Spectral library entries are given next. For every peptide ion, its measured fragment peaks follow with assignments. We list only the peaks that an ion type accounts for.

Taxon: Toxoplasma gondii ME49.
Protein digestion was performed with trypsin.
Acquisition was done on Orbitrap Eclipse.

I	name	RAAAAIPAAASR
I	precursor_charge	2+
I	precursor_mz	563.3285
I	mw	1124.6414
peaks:
112.086; 4 (imm(R-NH3)) / 115.086; 2 (int(AA-CO)) / 143.081; 2 (int(AA)) / 157.108; 9 (y1-H2O)
158.092; 4 (y1-NH3) / 169.096; 4 (int(PA)) / 175.118; 14 (y1) / 211.118; 2 (b2-NH3)
228.145; 2 (b2) / 240.134; 7 (int(PAA)) / 245.125; 6 (y2-NH3) / 282.158; 1 (b3-NH3)
311.171; 4 (int(PAAA)) / 316.160; 4 (y3-NH3) / 326.200; 4 (b7++) / 361.719; 5 (b8++)
387.200; 2 (y4-NH3) / 397.239; 6 (b9++) / 424.230; 4 (b5-NH3) / 441.257; 4 (b5)
537.316; 6 (b6-NH3) / 554.815; 100 (prec-NH3++) / 555.288; 7 (y6-NH3) / 572.315; 17 (y6)
685.395; 4 (y7) / 722.434; 7 (b8) / 756.437; 5 (y8) / 765.474; 2 (a9)
793.469; 8 (b9) / 827.467; 8 (y9) / 836.516; 4 (a10) / 864.507; 11 (b10)
898.511; 13 (y10) / 923.545; 6 (a11) / 951.537; 13 (b11) / 969.549; 31 (y11)
Probability: 99%

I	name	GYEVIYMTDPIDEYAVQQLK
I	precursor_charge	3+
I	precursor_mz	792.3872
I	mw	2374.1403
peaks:
136.075; 53 (imm(Y)) / 147.113; 15 (y1) / 183.149; 10 (int(PI-CO)) / 193.097; 75 (a2)
211.144; 16 (int(PI)) / 221.092; 64 (b2) / 228.133; 12 (int(VQ)) / 260.194; 11 (y2)
267.116; 34 (int(YM-CO)) / 295.110; 20 (int(YM)) / 326.171; 31 (int(DPI)) / 350.135; 100 (b3)
388.256; 19 (y3) / 421.209; 15 (a4) / 427.218; 12 (int(TDPI)) / 449.203; 64 (b4)
498.302; 15 (y4-H2O) / 499.292; 22 (y4-NH3) / 516.313; 42 (y4) / 562.289; 18 (b5)
615.383; 53 (y5) / 652.349; 34 (y11++) / 686.420; 76 (y6) / 689.318; 14 (int(PIDEYA))
725.352; 12 (b6) / 849.484; 40 (y7) / 978.535; 27 (y8) / 1093.555; 91 (y9)
1206.640; 19 (y10) / 1303.690; 56 (y11)
Probability: 99%

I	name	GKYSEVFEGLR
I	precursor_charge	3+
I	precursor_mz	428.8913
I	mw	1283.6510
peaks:
102.055; 8 (imm(E)) / 120.081; 100 (imm(F)) / 136.076; 15 (imm(Y)) / 143.118; 6 (int(GL-CO))
158.092; 10 (y1-NH3) / 171.113; 3 (int(GL)) / 175.119; 30 (y1) / 186.124; 14 (b2)
217.081; 4 (int(SE)) / 233.093; 5 (int(YS-H2O)) / 249.124; 14 (int(FE-CO)) / 251.101; 3 (int(YS))
271.176; 5 (y2-NH3) / 277.118; 7 (int(FE)) / 288.205; 4 (y2) / 328.198; 8 (y3-NH3)
331.178; 10 (b3-H2O) / 334.139; 3 (int(FEG)) / 345.225; 68 (y3) / 349.188; 7 (b3)
362.136; 8 (int(YSE-H2O)) / 380.146; 7 (int(YSE)) / 436.219; 5 (b4) / 456.257; 20 (y4-H2O)
457.241; 3 (y4-NH3) / 474.268; 80 (y4) / 479.212; 3 (int(YSEV)) / 537.265; 4 (a5)
547.251; 10 (b5-H2O) / 565.261; 19 (b5) / 603.322; 3 (y5-H2O) / 604.308; 4 (y5-NH3)
621.336; 63 (y5) / 636.335; 6 (a6) / 646.321; 6 (b6-H2O) / 664.331; 14 (b6)
720.403; 7 (y6)
Probability: 99%

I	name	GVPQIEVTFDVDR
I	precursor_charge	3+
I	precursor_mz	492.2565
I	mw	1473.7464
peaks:
102.055; 3 (imm(E)) / 120.081; 56 (imm(F)) / 129.102; 66 (a2) / 157.097; 14 (b2)
175.119; 30 (y1) / 197.128; 4 (int(VP)) / 198.124; 10 (int(PQ-CO)) / 201.123; 5 (int(VT))
221.129; 20 (int(TF-CO)) / 226.119; 64 (int(PQ)) / 235.108; 5 (int(FD-CO)) / 249.124; 4 (int(TF))
263.103; 7 (int(FD)) / 273.119; 7 (y2-NH3) / 290.147; 11 (y2) / 326.159; 6 (y5++)
339.203; 28 (int(PQI)) / 364.150; 5 (int(TFD)) / 371.195; 3 (int(QIE)) / 389.215; 53 (y3)
468.246; 53 (int(PQIE)) / 487.217; 3 (y4-NH3) / 495.294; 4 (b5) / 504.241; 100 (y4)
567.313; 21 (int(PQIEV)) / 596.337; 2 (a6) / 602.300; 4 (y10-H2O++) / 624.333; 5 (b6)
651.310; 74 (y5) / 659.836; 3 (y11++) / 668.362; 7 (int(PQIEVT)) / 734.354; 2 (y6-H2O)
752.356; 42 (y6) / 851.423; 19 (y7) / 962.452; 5 (y8-H2O) / 980.466; 23 (y8)
1093.547; 32 (y9) / 1204.583; 4 (y10-NH3) / 1221.599; 5 (y10)
Probability: 99%